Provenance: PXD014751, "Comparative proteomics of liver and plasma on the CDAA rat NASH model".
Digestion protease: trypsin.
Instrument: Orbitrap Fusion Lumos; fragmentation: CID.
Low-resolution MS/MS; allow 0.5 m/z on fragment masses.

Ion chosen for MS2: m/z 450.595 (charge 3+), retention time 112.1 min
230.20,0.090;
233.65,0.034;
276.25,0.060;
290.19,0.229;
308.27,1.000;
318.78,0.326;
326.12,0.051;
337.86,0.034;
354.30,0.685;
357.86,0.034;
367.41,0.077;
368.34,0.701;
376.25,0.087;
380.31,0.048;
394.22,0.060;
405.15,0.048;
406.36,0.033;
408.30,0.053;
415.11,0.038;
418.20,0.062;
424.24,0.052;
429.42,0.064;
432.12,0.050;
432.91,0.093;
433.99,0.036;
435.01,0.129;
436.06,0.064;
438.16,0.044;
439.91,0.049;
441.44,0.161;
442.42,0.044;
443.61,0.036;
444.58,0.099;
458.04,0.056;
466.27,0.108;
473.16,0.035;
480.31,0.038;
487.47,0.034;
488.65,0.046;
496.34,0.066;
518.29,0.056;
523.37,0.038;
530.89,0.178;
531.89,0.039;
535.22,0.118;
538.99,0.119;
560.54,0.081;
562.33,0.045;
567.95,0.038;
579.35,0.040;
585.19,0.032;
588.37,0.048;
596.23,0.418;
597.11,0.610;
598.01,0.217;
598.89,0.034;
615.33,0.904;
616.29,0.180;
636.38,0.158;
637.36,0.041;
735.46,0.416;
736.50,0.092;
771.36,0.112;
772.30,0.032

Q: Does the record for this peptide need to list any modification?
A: Yes - a TMT 6/10/11-plex tag on the N-terminus.

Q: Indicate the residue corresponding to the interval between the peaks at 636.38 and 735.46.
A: The distance between the peaks is 99.08, which fits the residue mass of valine (V), 99.07.

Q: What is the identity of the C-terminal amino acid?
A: Residue: arginine (R).

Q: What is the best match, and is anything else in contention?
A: [TMT6plex]-HVLGVPLDDR
Estimated confidence: 99%

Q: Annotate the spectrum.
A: 290.19 -> y2 or b3^2+ | 308.27 -> y5^2+ | 318.78 -> b4^2+ | 368.34 -> b5^2+ | 405.15 -> y3 | 444.58 -> precursor-18^3+ | 466.27 -> b2 | 518.29 -> y4 | 530.89 -> b8^2+ | 579.35 -> b3 | 588.37 -> b9^2+ | 615.33 -> y5 | 616.29 -> y5 13C | 636.38 -> b4 | 637.36 -> b4 13C | 735.46 -> b5 | 736.50 -> b5 13C | 771.36 -> y7 | 772.30 -> y7 13C